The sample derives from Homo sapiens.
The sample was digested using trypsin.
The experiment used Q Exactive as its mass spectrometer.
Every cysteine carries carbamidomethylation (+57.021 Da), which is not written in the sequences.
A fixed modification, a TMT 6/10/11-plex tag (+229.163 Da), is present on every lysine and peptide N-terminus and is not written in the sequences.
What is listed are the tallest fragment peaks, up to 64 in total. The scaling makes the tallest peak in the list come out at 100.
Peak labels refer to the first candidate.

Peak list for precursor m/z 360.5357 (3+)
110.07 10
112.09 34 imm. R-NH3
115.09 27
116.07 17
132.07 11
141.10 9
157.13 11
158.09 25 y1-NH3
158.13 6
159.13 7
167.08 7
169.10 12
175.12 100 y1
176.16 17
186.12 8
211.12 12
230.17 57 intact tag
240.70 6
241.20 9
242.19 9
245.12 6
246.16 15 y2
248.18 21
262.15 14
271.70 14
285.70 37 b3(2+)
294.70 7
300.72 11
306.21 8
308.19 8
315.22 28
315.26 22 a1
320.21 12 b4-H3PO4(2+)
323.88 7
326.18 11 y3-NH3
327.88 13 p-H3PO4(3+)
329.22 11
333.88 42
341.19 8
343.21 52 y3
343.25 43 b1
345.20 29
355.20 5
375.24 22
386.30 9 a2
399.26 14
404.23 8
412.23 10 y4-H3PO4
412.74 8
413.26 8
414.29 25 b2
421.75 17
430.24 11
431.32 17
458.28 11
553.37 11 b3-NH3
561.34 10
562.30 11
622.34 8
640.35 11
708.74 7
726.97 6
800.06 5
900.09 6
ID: LARS(ph)PAR (prob. 99%)
Modified residues: phosphorylation on S4
Chemical formula: C40[13C]4H80N14[15N]O14P
Error: +0.1 ppm
Backbone bonds with an ion: 6 of 6
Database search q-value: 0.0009
Residues whose order the peaks leave open: none